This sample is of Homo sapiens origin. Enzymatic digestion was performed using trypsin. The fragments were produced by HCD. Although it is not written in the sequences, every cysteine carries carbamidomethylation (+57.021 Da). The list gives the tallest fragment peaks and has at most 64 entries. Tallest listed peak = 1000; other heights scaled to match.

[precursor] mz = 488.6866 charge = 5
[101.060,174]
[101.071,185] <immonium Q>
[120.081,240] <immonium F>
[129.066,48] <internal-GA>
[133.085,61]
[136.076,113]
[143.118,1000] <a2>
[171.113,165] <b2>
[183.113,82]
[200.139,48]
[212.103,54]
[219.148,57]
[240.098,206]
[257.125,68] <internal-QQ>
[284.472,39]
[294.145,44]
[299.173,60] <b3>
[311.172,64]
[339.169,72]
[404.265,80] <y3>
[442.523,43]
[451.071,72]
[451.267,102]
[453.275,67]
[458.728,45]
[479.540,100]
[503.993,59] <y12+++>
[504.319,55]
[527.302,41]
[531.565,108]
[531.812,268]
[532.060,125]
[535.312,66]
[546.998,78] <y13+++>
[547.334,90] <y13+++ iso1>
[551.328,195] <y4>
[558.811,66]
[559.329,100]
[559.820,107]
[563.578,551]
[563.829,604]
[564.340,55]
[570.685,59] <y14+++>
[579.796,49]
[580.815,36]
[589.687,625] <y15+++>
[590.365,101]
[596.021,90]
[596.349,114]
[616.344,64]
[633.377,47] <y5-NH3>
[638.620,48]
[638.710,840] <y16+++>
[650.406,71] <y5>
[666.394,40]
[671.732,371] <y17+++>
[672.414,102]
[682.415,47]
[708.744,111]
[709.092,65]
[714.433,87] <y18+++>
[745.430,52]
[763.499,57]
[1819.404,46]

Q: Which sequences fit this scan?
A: GIQQVFGAEARRHIIIVFTRK
Match confidence: 99%

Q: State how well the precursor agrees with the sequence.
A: m/z (calc) = 488.6877; error = -2.3 ppm.

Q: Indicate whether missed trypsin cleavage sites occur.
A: The peptide has 3, after R11, R12 and R20.

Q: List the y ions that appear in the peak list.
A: y3, y4, y5, y12, y13, y14, y15, y16, y17 and y18.